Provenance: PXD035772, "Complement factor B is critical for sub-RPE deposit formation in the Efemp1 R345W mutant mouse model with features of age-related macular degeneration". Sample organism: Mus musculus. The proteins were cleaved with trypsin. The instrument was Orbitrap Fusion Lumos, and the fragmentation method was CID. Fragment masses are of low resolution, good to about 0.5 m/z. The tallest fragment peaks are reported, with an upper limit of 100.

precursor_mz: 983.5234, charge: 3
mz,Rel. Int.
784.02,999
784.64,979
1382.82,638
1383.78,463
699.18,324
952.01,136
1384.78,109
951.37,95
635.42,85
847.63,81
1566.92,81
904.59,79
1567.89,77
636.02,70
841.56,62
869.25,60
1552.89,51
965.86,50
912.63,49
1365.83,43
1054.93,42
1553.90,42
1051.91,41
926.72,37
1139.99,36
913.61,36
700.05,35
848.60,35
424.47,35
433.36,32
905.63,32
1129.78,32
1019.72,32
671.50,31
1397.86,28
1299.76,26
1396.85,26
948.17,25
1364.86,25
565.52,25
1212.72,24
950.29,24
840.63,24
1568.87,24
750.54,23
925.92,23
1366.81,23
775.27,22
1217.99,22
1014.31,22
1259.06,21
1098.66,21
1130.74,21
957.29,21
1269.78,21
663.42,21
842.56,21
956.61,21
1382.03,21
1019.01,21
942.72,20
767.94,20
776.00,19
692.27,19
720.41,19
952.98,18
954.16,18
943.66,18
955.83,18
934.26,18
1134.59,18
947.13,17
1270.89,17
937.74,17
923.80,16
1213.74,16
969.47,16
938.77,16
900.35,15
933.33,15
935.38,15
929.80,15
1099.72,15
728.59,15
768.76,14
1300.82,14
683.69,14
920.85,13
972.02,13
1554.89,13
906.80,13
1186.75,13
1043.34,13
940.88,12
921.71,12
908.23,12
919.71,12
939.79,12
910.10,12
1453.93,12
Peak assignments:
* 433.36 = y2 +GK(+229.16)
* 750.54 = y5 +PGY
* 847.63 = y6 +P
* 424.47 = y6^2
* 904.59 = y7 +G
* 1129.78 = y9 +PQ
* 565.52 = y9^2
* 1299.76 = y11 +P(+15.99)G
* 1396.85 = y12 +P
* 699.18 = y12^2
* 1566.92 = y14 +P(+15.99)G
* 784.02 = y14^2
* 840.63 = y15^2 +L
* 869.25 = y16^2 +G
* 1019.01 = y19^2 +GEN
* 671.50 = b5
* 841.56 = b7 +GI
* 912.63 = b8 +A
* 1098.66 = b10 +GE
* 1212.72 = b11 +N
* 1269.78 = b12 +G
* 1382.82 = b13 +L
* 1552.89 = b15 +P(+15.99)G
* 1365.83 = b13-NH3
* 767.94 = b15-H2O^2
* 635.42 = y4-H2O or b12^2
* 842.56 = b7 13C
* 848.60 = y6 13C
* 905.63 = y7 13C
* 913.61 = b8 13C
* 1099.72 = b10 13C
* 1213.74 = b11 13C
* 1270.89 = b12 13C
* 1300.82 = y11 13C
* 1366.81 = b13-NH3 13C
* 1383.78 = b13 13C
* 1397.86 = y12 13C
* 1553.90 = b15 13C
* 1567.89 = y14 13C
Proposed peptides:
#1 (+229.16)-GDIGVGIAGENGLP(+15.99)GPP(+15.99)GPQGPPGYGK(+229.16) 0.85
#2 something else 0.15
Error: +1.3 ppm | Cleavages seen: 14 of 26 | Protein: Collagen alpha-1(XVI) chain (Col16a1, Q8BLX7) | Protein's organism: Mus musculus | Neutral mass: 2947.548 Da